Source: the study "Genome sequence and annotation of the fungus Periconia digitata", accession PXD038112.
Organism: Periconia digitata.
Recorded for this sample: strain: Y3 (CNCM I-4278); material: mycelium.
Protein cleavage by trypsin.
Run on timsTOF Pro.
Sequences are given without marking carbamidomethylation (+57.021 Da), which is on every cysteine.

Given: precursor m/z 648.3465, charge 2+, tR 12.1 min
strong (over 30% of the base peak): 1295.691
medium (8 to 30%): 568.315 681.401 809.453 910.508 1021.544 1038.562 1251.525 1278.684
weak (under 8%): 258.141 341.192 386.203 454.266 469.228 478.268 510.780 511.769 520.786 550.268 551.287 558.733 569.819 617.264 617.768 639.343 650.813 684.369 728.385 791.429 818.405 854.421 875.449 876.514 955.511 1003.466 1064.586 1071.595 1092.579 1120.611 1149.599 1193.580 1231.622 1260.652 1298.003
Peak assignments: y3 +HGK 341.192, y4 +L 454.266, y5 +N 568.315, y6 +I 681.401, y7 +Q 809.453, y8 +T 910.508, y9 +Q 1038.562, b3 +TGV 258.141, b4 +Q 386.203, b7 +TQI 728.385, b9 +NL 955.511, b10 +H 1092.579, b11 +G 1149.599, y5-NH3 551.287, y9-NH3 1021.544, y9-H2O²⁺ 510.780, y10-NH3 1120.611, prec-H2O²⁺ 639.343, prec 1295.691
Candidate peptides:
1. TGVQTQINLHGK - almost certain, 99%
Modifications: none | Elemental formula: C55H94N18O18 | Calculated monoisotopic mass: 1294.6993 Da | Matched intensity: 77% | Protein match: Het-C-domain-containing protein (PDIGIT_LOCUS1108, A0A9W4XK51) | Specificity: one end was not made by the enzyme